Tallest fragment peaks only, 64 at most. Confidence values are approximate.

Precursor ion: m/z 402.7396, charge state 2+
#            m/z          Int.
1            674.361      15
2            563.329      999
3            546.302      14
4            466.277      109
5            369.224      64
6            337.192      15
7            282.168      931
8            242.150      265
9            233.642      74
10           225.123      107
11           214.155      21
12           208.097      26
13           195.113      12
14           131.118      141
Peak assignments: 369.224 (y3 +PPR), 466.277 (y4 +P), 233.642 (y4 2+), 563.329 (y5 +P), 282.168 (y5 2+), 242.150 (b2 +LQ), 546.302 (y5-NH3), 674.361 (y6-NH3), 225.123 (b2-NH3), 214.155 (a2), 195.113 (int PP)
Top candidate: LQPPPPR
ID confidence: 0.95
PTMs: none | Elemental formula: C37H61N11O9 | Monoisotopic mass: 803.4654 Da | Error: -0.9 ppm | Explained intensity: 93% | Residues whose order the peaks leave open: L1-Q2, P5-R7

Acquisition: Sample conditions: run type: standard. Fragmentation type: HCD. The sample consists of synthetic peptides.